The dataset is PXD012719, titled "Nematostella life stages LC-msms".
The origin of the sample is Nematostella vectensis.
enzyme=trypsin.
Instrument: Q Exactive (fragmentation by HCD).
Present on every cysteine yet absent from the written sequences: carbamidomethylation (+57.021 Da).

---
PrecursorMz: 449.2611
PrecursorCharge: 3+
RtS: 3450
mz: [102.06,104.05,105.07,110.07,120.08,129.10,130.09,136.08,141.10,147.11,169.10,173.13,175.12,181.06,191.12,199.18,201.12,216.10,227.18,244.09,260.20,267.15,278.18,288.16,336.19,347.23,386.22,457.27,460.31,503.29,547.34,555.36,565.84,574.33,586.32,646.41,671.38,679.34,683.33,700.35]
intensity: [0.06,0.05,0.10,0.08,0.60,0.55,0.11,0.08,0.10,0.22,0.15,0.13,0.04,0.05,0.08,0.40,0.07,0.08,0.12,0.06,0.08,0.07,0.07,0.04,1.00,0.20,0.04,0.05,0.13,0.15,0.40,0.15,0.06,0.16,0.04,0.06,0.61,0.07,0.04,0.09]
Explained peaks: {"147.11": "y1+ +K", "260.20": "y2+ +L", "347.23": "y3+ +S", "460.31": "y4+ +I", "547.34": "y5+ +S", "646.41": "y6+ +V", "565.84": "y10++", "216.10": "b2+ +SQ", "457.27": "b4+ +KI", "586.32": "b5+ +E", "129.10": "y1-H2O+", "130.09": "y1-NH3+", "683.33": "b6-NH3+", "288.16": "internal SIS", "102.06": "imm E"}
Suggested sequence: SQKIENVSISLK
Confidence in the match: secure
PTMs: none | Mass error: +0.1 ppm | Explained intensity: 32% | Bond coverage: 9 of 11 | Protein match: Calponin-homology (CH) domain-containing protein (NEMVEDRAFT_v1g239614, A7RNL3) | Position in protein: 422-433 | Species: Nematostella vectensis | Measured neutral mass: 1344.761 Da | Order not shown by the fragments: S1-Q2, K3-I4